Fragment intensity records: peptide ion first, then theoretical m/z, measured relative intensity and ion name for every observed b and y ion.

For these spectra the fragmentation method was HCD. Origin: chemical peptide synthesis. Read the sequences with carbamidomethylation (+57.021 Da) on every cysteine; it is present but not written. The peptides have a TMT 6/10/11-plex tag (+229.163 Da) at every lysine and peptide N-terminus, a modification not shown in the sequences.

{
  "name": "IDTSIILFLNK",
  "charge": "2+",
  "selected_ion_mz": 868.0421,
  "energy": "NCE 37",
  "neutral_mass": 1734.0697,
  "peaks": [[343.254, 490, "b1"], [376.276, 730, "y1"], [458.281, 1000, "b2"], [490.319, 490, "y2"], [559.329, 210, "b3"], [603.403, 410, "y3"], [646.361, 630, "b4"], [750.471, 560, "y4"], [759.445, 760, "b5"], [863.555, 590, "y5"], [872.529, 930, "b6"], [976.639, 370, "y6"], [985.613, 720, "b7"], [1089.723, 130, "y7"], [1132.682, 340, "b8"], [1176.755, 150, "y8"], [1245.766, 130, "b9"], [1277.803, 230, "y9"], [1392.830, 240, "y10"]]
}

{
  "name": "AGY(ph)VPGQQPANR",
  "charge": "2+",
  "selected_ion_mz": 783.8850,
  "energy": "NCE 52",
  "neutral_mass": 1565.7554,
  "peaks": [[175.119, 650, "y1"], [289.162, 120, "y2"], [301.207, 600, "b1"], [358.229, 1000, "b2"], [360.199, 30, "y3"], [457.252, 410, "y4"], [585.310, 30, "y5"], [601.258, 900, "b3"], [700.327, 360, "b4"], [713.369, 20, "y6"], [770.390, 50, "y7"], [854.401, 50, "b6"], [867.443, 110, "y8"], [982.460, 30, "b7"]]
}

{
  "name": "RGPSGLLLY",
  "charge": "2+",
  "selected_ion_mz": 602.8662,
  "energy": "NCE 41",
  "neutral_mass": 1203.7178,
  "peaks": [[182.081, 230, "y1"], [295.165, 140, "y2"], [314.192, 20, "b4²⁺"], [342.703, 440, "b5²⁺"], [386.271, 140, "b1"], [399.245, 760, "b6²⁺"], [408.249, 10, "y3"], [443.293, 40, "b2"], [455.787, 560, "b7²⁺"], [512.329, 90, "b8²⁺"], [521.333, 100, "y4"], [627.378, 20, "b4"], [684.399, 420, "b5"], [797.483, 1000, "b6"], [910.567, 470, "b7"], [1023.651, 40, "b8"]]
}

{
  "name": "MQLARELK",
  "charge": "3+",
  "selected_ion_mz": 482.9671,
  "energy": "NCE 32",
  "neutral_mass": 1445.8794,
  "peaks": [[361.211, 158, "b1"], [376.276, 1000, "y1"], [387.755, 79, "y4²⁺"], [415.249, 421, "b5²⁺"], [423.274, 26, "y5²⁺"], [479.771, 132, "b6²⁺"], [489.269, 605, "b2"], [489.360, 631, "y2"], [536.313, 79, "b7²⁺"], [543.845, 184, "y7²⁺"], [602.353, 421, "b3"], [618.402, 421, "y3"], [673.390, 184, "b4"]]
}

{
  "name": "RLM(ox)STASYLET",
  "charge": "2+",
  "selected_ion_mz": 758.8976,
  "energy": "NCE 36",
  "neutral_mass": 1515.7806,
  "peaks": [[120.066, 200, "y1"], [249.108, 89, "y2"], [362.192, 33, "y3"], [386.271, 78, "b1"], [417.739, 56, "b5²⁺"], [453.257, 178, "b6²⁺"], [496.773, 933, "b7²⁺"], [499.355, 11, "b2"], [578.305, 1000, "b8²⁺"], [634.847, 422, "b9²⁺"], [699.368, 278, "b10²⁺"], [834.471, 22, "b5"], [905.508, 67, "b6"], [992.540, 311, "b7"], [1155.603, 322, "b8"], [1268.687, 56, "b9"]]
}

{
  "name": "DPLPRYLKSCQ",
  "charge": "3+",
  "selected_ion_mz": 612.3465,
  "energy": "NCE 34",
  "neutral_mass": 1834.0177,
  "peaks": [[147.076, 40, "y1"], [307.107, 20, "y2"], [345.197, 820, "b1"], [404.748, 50, "b5²⁺"], [442.250, 40, "b2"], [555.334, 110, "b3"], [640.853, 50, "y8²⁺"], [745.921, 1000, "y10²⁺"], [751.397, 40, "y4"], [864.481, 20, "y5"], [1027.544, 30, "y6"]]
}